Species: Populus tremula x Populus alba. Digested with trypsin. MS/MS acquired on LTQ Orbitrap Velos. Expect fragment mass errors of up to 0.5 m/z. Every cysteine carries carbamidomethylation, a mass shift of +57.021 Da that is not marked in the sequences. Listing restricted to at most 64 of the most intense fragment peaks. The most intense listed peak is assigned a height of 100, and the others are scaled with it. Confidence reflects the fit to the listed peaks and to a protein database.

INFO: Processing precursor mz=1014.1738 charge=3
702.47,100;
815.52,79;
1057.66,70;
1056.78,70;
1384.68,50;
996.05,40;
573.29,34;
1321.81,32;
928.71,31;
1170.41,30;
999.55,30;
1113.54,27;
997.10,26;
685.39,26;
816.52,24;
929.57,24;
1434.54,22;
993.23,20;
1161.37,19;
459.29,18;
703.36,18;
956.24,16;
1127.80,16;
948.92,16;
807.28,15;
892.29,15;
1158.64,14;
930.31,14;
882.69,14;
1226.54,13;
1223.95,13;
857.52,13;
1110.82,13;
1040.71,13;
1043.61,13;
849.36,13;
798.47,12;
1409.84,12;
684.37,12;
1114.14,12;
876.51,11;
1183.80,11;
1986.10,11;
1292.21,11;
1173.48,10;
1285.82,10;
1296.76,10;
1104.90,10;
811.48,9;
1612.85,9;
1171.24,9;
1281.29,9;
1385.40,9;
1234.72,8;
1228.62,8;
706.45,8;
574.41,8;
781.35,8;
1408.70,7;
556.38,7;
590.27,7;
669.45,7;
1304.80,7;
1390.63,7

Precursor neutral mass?
Multiplying (m/z − 1.00728) by 3 gives a neutral mass of 3039.500 Da.

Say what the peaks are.
459.29 (y4) | 573.29 (y5) | 702.47 (y6) | 815.52 (y7) | 928.71 (y8) | 1056.78 (y10) | 1127.80 (y11) | 669.45 (b6) | 930.31 (b8) | 1043.61 (b9) | 1158.64 (b10) | 1321.81 (b11) | 1408.70 (b12) | 1612.85 (b14) | 807.28 (b14++) | 857.52 (b15++) | 993.23 (b18++) | 1113.54 (b21++) | 1170.41 (b22++) | 556.38 (y5-NH3) | 684.37 (y6-H2O) | 685.39 (y6-NH3) | 1304.80 (b11-NH3) | 1390.63 (b12-H2O) | 892.29 (b16-H2O++) | 1104.90 (b21-H2O++) | 1161.37 (b22-H2O++) | 999.55 (y9 or y19++) | 1234.72 (b23++ or y23-H2O++) | 574.41 (y5 iso1) | 703.36 (y6 iso1) | 816.52 (y7 iso1)

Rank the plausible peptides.
VVELNNNM(ox)IDYSGFTSLAGALLENNAVR [99%]

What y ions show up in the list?
y4, y5, y6, y7, y8, y10 and y11.

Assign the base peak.
m/z 702.47 is identified as y6, representing the last 6 residues (ENNAVR), charge 1+.